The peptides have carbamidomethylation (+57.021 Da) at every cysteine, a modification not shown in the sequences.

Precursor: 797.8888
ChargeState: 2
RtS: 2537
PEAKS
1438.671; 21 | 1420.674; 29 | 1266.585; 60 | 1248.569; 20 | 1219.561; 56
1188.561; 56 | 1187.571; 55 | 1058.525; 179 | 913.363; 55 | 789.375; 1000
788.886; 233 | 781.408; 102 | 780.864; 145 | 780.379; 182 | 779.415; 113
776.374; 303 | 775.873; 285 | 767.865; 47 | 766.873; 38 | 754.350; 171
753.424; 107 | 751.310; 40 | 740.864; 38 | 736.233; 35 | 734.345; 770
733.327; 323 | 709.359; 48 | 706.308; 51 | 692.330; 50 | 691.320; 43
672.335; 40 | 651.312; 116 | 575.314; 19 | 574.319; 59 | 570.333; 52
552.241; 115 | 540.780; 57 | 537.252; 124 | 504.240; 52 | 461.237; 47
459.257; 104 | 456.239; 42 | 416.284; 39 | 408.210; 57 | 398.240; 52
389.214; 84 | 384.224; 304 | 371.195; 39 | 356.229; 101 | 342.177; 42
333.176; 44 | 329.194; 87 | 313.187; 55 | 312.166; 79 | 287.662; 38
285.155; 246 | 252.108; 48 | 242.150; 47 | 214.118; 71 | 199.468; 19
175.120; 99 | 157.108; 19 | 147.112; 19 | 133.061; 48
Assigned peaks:
m/z 157.108: y1-H2O
m/z 175.120: y1
m/z 252.108: b2
m/z 312.166: y3-NH3
m/z 329.194: y3
m/z 408.210: b3
m/z 504.240: b10^2
m/z 537.252: b4
m/z 672.335: y14^2
m/z 691.320: b6
m/z 740.864: y15^2
m/z 788.886: prec-H2O^2
m/z 789.375: prec-NH3^2
m/z 1058.525: y12
m/z 1187.571: y13
m/z 1248.569: b13-H2O
m/z 1266.585: b13
m/z 1420.674: b15
Top hit: NHREPGSTGAGTTPGR
Assignment confidence: 0.99
Calculated monoisotopic mass: 1593.7608 Da
Error: +1.4 ppm
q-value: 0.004

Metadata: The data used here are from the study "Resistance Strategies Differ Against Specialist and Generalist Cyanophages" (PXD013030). The sample: organism: Synechococcus; treatment: cyanophage infection. Digestion was done with trypsin. Run on Q Exactive, fragmented with HCD.